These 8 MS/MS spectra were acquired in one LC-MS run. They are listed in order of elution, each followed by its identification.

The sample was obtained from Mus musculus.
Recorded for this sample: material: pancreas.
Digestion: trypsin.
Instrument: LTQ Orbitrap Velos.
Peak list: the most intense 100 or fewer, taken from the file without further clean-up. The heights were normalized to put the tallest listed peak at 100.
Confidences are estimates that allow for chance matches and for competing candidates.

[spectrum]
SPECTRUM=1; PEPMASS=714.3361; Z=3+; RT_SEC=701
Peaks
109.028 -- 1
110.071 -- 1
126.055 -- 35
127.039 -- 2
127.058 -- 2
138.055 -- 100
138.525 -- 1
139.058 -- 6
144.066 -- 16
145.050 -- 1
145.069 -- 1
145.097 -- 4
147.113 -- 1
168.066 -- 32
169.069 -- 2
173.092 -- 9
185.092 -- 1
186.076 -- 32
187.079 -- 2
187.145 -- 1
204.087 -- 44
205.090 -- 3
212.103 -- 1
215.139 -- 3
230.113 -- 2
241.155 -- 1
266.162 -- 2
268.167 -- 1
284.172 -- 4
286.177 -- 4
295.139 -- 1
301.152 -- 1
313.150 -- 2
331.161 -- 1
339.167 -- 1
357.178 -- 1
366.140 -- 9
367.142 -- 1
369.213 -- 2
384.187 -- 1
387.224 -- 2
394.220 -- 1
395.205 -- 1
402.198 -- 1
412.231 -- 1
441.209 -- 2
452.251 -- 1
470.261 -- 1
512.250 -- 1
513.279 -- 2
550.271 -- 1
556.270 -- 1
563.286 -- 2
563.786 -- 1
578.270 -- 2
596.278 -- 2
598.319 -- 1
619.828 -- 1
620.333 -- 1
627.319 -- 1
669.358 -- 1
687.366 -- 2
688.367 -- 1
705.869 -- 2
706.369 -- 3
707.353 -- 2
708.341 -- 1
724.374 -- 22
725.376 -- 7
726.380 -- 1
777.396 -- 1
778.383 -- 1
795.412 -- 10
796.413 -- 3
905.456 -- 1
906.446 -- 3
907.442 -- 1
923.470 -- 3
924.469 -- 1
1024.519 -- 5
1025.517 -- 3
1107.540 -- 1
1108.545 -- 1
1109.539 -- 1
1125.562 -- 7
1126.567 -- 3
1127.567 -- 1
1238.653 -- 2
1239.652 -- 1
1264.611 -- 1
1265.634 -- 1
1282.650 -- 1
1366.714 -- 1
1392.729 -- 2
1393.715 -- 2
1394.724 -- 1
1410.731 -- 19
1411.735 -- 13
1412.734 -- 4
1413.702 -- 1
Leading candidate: TAITTQAPNTQHK and O-linked sugar of composition HexNAc2Hex2 (+730.264 Da), position not fixed by the fragments 0.90
Matched peaks:
ion	m/z
immonium H	110.071
HexNAc fragment	138.055
HexNAc fragment 13C	139.058
HexNAc fragment	144.066
HexNAc fragment 13C	145.069
a_2	145.097
HexNAc-2H2O	168.066
HexNAc-2H2O 13C	169.069
b_2	173.092
HexNAc-H2O	186.076
HexNAc-H2O 13C	187.079
int. IT-CO	187.145
HexNAc	204.087
HexNAc 13C	205.090
int. PN	212.103
int. IT	215.139
int. TQ	230.113
y_2-H2O	266.162
y_2	284.172
b_3	286.177
int. PNT-H2O	295.139
int. TQA	301.152
int. PNT	313.150
int. TTQ	331.161
HexHexNAc	366.140
HexHexNAc 13C	367.142
b_4-H2O	369.213
int. APNT	384.187
b_4	387.224
y_3-H2O	394.220
int. TTQA	402.198
int. PNTQ	441.209
b_5-H2O	470.261
y_4	513.279
y_10++	563.286
y_10++ 13C	563.786
int. PNTQH	578.270
b_6-H2O	598.319
y_11++	619.828
y_11++ 13C	620.333
b_7-H2O	669.358
b_7	687.366
b_7 13C	688.367
Y0++	705.869
y_6-H2O	706.369
y_6-NH3	707.353
y_6	724.374
y_6 13C	725.376
y_6 13C2	726.380
y_7	795.412
y_7 13C	796.413
y_8-H2O	905.456
y_8-NH3	906.446
y_8-NH3 13C	907.442
y_8	923.470
y_8 13C	924.469
y_9	1024.519
y_9 13C	1025.517
y_10	1125.562
y_10 13C	1126.567
y_10 13C2	1127.567
y_11	1238.653
y_11 13C	1239.652
Y0	1410.731
Y0 13C	1411.735
Y0 13C2	1412.734

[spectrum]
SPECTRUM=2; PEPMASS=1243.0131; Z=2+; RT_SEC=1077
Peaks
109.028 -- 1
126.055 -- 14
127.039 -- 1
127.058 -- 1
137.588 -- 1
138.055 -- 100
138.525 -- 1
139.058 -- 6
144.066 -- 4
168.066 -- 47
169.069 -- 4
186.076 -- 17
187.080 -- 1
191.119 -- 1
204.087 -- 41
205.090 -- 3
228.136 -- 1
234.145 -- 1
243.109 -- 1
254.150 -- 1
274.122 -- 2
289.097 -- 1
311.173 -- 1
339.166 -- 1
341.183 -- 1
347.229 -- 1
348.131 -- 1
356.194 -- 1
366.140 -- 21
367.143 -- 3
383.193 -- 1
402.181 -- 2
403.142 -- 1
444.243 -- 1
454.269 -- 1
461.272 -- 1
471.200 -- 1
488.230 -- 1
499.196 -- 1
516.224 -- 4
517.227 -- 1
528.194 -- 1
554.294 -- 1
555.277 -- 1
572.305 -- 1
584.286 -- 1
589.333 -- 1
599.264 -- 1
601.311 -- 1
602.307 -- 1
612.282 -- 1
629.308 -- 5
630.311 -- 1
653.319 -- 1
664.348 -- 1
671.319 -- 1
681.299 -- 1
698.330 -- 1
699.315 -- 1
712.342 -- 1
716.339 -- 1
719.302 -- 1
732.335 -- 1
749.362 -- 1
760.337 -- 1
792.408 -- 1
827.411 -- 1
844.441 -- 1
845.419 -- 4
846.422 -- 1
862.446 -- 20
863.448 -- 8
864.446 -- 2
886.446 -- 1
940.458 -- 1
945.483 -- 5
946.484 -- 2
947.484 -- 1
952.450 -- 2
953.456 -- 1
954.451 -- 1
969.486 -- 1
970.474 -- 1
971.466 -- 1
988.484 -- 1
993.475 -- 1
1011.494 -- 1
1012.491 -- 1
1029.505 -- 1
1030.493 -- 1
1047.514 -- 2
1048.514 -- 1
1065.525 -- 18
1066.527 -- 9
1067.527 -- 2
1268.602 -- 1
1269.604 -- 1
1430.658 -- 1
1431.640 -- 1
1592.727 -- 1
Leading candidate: IC(+57.02)QN(+1622.58)LSK 0.90
Mods: carbamidomethylation on C2 and an N-glycan of composition HexNAc4Hex5 on N4 | Calculated mass: 2484.0194 Da | Backbone bonds with an ion: 4 of 6
Matched peaks:
ion	m/z
HexNAc fragment	138.055
HexNAc fragment 13C	139.058
HexNAc fragment	144.066
HexNAc-2H2O	168.066
HexNAc-2H2O 13C	169.069
HexNAc-H2O	186.076
HexNAc-H2O 13C	187.080
HexNAc	204.087
HexNAc 13C	205.090
int. NL	228.136
int. QN	243.109
b_2	274.122
int. C(+57.02)Q	289.097
int. QNL	356.194
HexHexNAc	366.140
HexHexNAc 13C	367.143
b_3	402.181
int. C(+57.02)QN	403.142
y_4	461.272
a_4	488.230
b_4	516.224
b_4 13C	517.227
y_5-NH3	572.305
a_5	601.311
b_5-NH3	612.282
b_5	629.308
b_5 13C	630.311
y_6-NH3	732.335
Y0	862.446
Y0 13C	863.448
Y0 13C2	864.446
Y1	1065.525
Y1 13C	1066.527
Y1 13C2	1067.527
Y2	1268.602
Y2 13C	1269.604
Y3	1430.658

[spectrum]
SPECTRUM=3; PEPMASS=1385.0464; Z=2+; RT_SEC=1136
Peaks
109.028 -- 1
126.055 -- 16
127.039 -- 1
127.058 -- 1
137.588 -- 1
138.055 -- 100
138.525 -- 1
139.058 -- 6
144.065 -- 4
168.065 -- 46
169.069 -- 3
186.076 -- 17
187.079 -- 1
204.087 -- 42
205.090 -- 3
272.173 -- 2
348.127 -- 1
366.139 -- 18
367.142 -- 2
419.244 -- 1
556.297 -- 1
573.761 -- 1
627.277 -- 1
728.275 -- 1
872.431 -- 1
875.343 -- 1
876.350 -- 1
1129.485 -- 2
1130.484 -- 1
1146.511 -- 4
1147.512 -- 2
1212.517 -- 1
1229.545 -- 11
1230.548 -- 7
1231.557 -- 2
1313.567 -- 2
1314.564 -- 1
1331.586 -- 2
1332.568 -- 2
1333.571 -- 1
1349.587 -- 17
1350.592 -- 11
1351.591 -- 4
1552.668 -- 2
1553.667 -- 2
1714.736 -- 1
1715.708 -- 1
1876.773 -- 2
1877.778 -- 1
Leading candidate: N(+1622.58)C(+57.02)STQHFPR 0.90
Mods: an N-glycan of composition HexNAc4Hex5 on N1 and carbamidomethylation on C2 | Calculated mass: 2768.0852 Da | Backbone bonds with an ion: 2 of 8
Matched peaks:
ion	m/z
HexNAc fragment	138.055
HexNAc fragment 13C	139.058
HexNAc fragment	144.065
HexNAc-2H2O	168.065
HexNAc-2H2O 13C	169.069
HexNAc-H2O	186.076
HexNAc-H2O 13C	187.079
HexNAc	204.087
HexNAc 13C	205.090
y_2	272.173
HexHexNAc	366.139
HexHexNAc 13C	367.142
y_3	419.244
b_7	875.343
b_7 13C	876.350
Y0	1146.511
Y0 13C	1147.512
Y1	1349.587
Y1 13C	1350.592
Y1 13C2	1351.591
Y2	1552.668
Y2 13C	1553.667
Y3	1714.736
Y4	1876.773
Y4 13C	1877.778

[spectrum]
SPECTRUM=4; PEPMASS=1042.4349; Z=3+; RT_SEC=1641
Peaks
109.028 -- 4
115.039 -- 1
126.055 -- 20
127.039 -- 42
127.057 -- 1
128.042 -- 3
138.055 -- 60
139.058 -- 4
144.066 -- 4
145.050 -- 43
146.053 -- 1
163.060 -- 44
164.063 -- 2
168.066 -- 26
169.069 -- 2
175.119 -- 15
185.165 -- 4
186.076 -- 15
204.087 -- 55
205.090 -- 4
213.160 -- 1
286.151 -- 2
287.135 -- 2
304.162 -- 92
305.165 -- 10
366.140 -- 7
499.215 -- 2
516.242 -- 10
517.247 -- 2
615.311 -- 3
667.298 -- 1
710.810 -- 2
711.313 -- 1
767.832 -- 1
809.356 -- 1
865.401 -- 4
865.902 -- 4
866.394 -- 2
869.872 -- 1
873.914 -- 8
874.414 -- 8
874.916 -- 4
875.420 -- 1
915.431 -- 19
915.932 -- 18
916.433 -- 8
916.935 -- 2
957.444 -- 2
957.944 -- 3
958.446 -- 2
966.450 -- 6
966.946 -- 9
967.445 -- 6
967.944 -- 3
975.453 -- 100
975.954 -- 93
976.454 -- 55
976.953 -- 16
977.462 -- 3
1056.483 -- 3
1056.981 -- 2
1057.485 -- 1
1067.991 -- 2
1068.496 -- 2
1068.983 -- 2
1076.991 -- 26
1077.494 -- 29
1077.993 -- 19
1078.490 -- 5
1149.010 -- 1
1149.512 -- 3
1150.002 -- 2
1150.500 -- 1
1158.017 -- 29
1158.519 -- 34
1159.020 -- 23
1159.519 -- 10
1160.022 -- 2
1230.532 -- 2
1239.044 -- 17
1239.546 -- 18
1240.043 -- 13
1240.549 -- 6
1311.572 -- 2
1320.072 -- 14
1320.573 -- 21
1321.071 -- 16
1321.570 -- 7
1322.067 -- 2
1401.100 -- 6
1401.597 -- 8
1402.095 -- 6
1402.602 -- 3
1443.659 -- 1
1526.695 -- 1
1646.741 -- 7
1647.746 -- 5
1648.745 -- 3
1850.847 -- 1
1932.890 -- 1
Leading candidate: VIN(+1378.48)SSSNC(+57.02)NRVPDER 0.90
Mods: an N-glycan of composition HexNAc2Hex6 on N3 and carbamidomethylation on C8 | Calculated mass: 3124.2872 Da | Backbone bonds with an ion: 7 of 14
Matched peaks:
ion	m/z
HexNAc fragment	138.055
HexNAc fragment 13C	139.058
HexNAc fragment	144.066
HexNAc-2H2O	168.066
HexNAc-2H2O 13C	169.069
y_1	175.119
a_2	185.165
HexNAc-H2O	186.076
HexNAc	204.087
HexNAc 13C	205.090
b_2	213.160
y_2-H2O	286.151
y_2-NH3	287.135
y_2	304.162
y_2 13C	305.165
HexHexNAc	366.140
y_4-NH3	499.215
y_4	516.242
y_4 13C	517.247
y_5	615.311
y_11++	667.298
y_12++	710.810
y_12++ 13C	711.313
y_13++	767.832
Y0++	873.914
Y0++ 13C	874.414
Y0++ 13C2	874.916
Y0++ 13C3	875.420
Y1++	975.453
Y1++ 13C	975.954
Y1++ 13C2	976.454
Y1++ 13C3	976.953
Y2++	1076.991
Y2++ 13C	1077.494
Y2++ 13C2	1077.993
Y2++ 13C3	1078.490
Y3++	1158.017
Y3++ 13C	1158.519
Y3++ 13C2	1159.020
Y3++ 13C3	1159.519
Y4++	1239.044
Y4++ 13C	1239.546
Y4++ 13C2	1240.043
Y4++ 13C3	1240.549
Y5++	1320.072
Y5++ 13C	1320.573
Y5++ 13C2	1321.071
Y5++ 13C3	1321.570
b_13	1443.659

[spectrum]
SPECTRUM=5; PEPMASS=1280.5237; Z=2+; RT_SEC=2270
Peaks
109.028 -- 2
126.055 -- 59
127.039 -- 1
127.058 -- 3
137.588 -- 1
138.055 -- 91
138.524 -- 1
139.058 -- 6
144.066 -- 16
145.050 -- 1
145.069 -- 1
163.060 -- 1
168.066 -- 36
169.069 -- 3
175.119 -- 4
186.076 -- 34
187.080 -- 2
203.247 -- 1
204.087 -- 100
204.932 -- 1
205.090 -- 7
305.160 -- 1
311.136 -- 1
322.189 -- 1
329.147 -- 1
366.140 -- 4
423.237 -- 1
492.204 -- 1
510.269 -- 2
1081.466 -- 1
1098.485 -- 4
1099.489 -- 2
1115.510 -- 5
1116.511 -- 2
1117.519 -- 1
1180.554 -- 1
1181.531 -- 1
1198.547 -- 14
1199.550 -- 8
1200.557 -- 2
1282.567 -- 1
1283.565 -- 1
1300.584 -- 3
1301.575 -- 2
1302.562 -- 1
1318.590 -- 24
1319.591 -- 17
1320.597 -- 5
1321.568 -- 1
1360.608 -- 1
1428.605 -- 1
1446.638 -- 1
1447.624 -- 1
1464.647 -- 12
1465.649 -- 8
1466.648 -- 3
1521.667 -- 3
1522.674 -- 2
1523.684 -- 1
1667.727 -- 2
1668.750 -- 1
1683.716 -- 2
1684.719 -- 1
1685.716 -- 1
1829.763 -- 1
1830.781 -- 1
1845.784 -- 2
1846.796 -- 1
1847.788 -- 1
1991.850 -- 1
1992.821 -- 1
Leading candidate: EAQYN(+1444.53)STFR 0.90
Mods: an N-glycan of composition HexNAc4Hex3Fuc1 on N5 | Calculated mass: 2559.0382 Da | Backbone bonds with an ion: 4 of 8
Matched peaks:
ion	m/z
HexNAc fragment	138.055
HexNAc fragment 13C	139.058
HexNAc fragment	144.066
HexNAc fragment 13C	145.069
HexNAc-2H2O	168.066
HexNAc-2H2O 13C	169.069
y_1	175.119
HexNAc-H2O	186.076
HexNAc-H2O 13C	187.080
HexNAc	204.087
HexNAc 13C	205.090
b_3-H2O	311.136
y_2	322.189
b_3	329.147
HexHexNAc	366.140
y_4	510.269
Y0	1115.510
Y0 13C	1116.511
Y0 13C2	1117.519
Y1	1318.590
Y1 13C	1319.591
Y1 13C2	1320.597
Y1+Fuc	1464.647
Y1+Fuc 13C	1465.649
Y1+Fuc 13C2	1466.648
Y2	1521.667
Y2 13C	1522.674
Y2 13C2	1523.684
Y2+Fuc	1667.727
Y3	1683.716
Y3 13C	1684.719
Y3 13C2	1685.716
Y4	1845.784
Y4 13C	1846.796
Y4 13C2	1847.788

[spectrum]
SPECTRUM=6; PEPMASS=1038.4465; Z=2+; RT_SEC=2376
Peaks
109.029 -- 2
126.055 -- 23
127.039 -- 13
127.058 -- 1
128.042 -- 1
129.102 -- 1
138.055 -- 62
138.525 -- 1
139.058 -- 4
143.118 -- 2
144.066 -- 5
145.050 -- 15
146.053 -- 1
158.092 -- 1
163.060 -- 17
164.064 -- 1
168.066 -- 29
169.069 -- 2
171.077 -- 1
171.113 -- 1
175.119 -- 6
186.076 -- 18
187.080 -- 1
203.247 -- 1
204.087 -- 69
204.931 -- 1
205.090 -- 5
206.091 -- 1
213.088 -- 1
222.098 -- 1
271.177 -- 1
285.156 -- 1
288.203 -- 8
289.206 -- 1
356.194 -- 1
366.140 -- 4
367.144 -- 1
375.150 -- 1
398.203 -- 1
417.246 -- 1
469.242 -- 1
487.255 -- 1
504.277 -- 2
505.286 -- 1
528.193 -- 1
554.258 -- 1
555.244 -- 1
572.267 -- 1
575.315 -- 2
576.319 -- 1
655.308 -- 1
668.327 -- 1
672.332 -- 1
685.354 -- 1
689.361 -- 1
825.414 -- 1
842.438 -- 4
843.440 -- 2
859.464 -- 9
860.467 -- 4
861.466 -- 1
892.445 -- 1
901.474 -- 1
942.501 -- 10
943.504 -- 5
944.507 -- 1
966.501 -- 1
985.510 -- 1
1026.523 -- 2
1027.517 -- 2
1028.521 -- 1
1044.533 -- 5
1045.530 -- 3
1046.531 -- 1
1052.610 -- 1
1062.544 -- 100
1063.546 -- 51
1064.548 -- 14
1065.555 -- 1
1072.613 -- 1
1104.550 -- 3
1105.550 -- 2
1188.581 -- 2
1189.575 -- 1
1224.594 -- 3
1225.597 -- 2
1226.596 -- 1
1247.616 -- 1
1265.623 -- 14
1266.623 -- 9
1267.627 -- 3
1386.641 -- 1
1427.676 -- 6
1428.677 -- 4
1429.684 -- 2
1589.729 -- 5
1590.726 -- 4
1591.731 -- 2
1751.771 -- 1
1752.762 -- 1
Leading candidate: IGN(+1216.42)ASELR 0.90
Mods: an N-glycan of composition HexNAc2Hex5 on N3 | Calculated mass: 2074.8788 Da | Backbone bonds with an ion: 5 of 7
Matched peaks:
ion	m/z
HexNAc fragment	138.055
HexNAc fragment 13C	139.058
a_2	143.118
HexNAc fragment	144.066
HexNAc-2H2O	168.066
HexNAc-2H2O 13C	169.069
y_1	175.119
HexNAc-H2O	186.076
HexNAc-H2O 13C	187.080
HexNAc	204.087
HexNAc 13C	205.090
HexNAc 13C2	206.091
y_2	288.203
y_2 13C	289.206
b_4	356.194
HexHexNAc	366.140
HexHexNAc 13C	367.144
y_4	504.277
y_5	575.315
y_5 13C	576.319
y_6-NH3	672.332
y_6	689.361
Y0	859.464
Y0 13C	860.467
Y0 13C2	861.466
Y1	1062.544
Y1 13C	1063.546
Y1 13C2	1064.548
Y1 13C3	1065.555
Y2	1265.623
Y2 13C	1266.623
Y2 13C2	1267.627
Y3	1427.676
Y3 13C	1428.677
Y3 13C2	1429.684
Y4	1589.729
Y4 13C	1590.726
Y4 13C2	1591.731

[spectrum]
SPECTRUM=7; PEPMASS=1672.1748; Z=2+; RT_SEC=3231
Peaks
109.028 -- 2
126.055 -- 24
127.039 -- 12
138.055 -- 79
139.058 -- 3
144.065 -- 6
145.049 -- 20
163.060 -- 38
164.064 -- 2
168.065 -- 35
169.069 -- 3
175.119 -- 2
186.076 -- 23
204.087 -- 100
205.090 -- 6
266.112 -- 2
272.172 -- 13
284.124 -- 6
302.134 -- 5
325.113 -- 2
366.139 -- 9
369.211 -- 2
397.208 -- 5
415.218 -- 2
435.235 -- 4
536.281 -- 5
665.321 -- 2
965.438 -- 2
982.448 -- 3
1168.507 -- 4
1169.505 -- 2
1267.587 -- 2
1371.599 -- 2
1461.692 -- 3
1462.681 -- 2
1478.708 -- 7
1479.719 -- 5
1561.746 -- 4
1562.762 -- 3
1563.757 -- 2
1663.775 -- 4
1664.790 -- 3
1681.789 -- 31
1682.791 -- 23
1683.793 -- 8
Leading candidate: EATIVGEN(+1864.63)ETYPR 0.90
Mods: an N-glycan of composition HexNAc2Hex9 on N8 | Calculated mass: 3342.3390 Da | Backbone bonds with an ion: 8 of 12
Matched peaks:
ion	m/z
HexNAc fragment	138.055
HexNAc fragment 13C	139.058
HexNAc fragment	144.065
HexNAc-2H2O	168.065
HexNAc-2H2O 13C	169.069
y_1	175.119
HexNAc-H2O	186.076
HexNAc	204.087
HexNAc 13C	205.090
y_2	272.172
b_3-H2O	284.124
b_3	302.134
HexHexNAc	366.139
b_4-H2O	397.208
b_4	415.218
y_3	435.235
y_4	536.281
y_5	665.321
y_8	965.438
Y0	1478.708
Y0 13C	1479.719
Y1	1681.789
Y1 13C	1682.791
Y1 13C2	1683.793

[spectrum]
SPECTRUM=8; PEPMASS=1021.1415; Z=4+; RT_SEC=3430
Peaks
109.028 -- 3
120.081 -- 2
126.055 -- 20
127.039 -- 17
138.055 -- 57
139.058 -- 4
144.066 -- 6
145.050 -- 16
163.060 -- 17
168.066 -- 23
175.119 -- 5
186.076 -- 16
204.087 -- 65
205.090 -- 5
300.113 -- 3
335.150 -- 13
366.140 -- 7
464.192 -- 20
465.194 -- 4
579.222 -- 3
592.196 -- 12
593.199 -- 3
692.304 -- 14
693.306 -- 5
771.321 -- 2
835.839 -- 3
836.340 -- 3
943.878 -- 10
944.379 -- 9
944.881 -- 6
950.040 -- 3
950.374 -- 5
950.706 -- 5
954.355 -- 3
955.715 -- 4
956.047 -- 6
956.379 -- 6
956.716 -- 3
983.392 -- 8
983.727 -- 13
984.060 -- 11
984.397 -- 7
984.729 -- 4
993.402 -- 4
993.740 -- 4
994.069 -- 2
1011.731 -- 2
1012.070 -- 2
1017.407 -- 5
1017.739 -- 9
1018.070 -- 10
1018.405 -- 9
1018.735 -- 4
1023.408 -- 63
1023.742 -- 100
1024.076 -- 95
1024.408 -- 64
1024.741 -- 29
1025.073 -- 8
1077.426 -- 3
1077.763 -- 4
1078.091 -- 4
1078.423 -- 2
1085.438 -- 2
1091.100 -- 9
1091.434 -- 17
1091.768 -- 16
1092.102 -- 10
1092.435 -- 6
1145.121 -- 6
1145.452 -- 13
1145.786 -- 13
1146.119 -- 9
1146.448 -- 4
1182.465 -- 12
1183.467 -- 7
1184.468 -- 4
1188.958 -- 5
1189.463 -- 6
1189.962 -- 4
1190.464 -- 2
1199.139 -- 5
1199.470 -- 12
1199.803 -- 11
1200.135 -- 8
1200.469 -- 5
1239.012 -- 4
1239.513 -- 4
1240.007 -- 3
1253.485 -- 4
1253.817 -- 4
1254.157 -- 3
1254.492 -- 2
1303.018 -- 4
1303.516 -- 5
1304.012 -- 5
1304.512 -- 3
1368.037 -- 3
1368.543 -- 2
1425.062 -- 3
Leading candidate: C(+57.02)RC(+57.02)DSGFALDSEERN(+1216.42)C(+57.02)TDIDEC(+57.02)R 0.90
Mods: carbamidomethylation on C1, carbamidomethylation on C3, an N-glycan of composition HexNAc2Hex5 on N15, carbamidomethylation on C16 and carbamidomethylation on C22 | Calculated mass: 4080.5447 Da | Backbone bonds with an ion: 8 of 22
Matched peaks:
ion	m/z
immonium F	120.081
HexNAc fragment	138.055
HexNAc fragment 13C	139.058
HexNAc fragment	144.066
HexNAc-2H2O	168.066
y_1	175.119
HexNAc-H2O	186.076
HexNAc	204.087
HexNAc 13C	205.090
b_2-NH3	300.113
y_2	335.150
HexHexNAc	366.140
y_3	464.192
y_3 13C	465.194
y_4	579.222
b_4	592.196
b_4 13C	593.199
y_5	692.304
y_5 13C	693.306
b_8	954.355
Y0+++	955.715
Y0+++ 13C	956.047
Y0+++ 13C2	956.379
Y0+++ 13C3	956.716
y_16-NH3++	983.392
Y1+++	1023.408
Y1+++ 13C	1023.742
Y1+++ 13C2	1024.076
Y1+++ 13C3	1024.408
Y2+++	1091.100
Y2+++ 13C	1091.434
Y2+++ 13C2	1091.768
Y2+++ 13C3	1092.102
Y3+++	1145.121
Y3+++ 13C	1145.452
Y3+++ 13C2	1145.786
Y3+++ 13C3	1146.119
b_10	1182.465
b_10 13C	1183.467
b_10 13C2	1184.468
Y4+++	1199.139
Y4+++ 13C	1199.470
Y4+++ 13C2	1199.803
Y4+++ 13C3	1200.135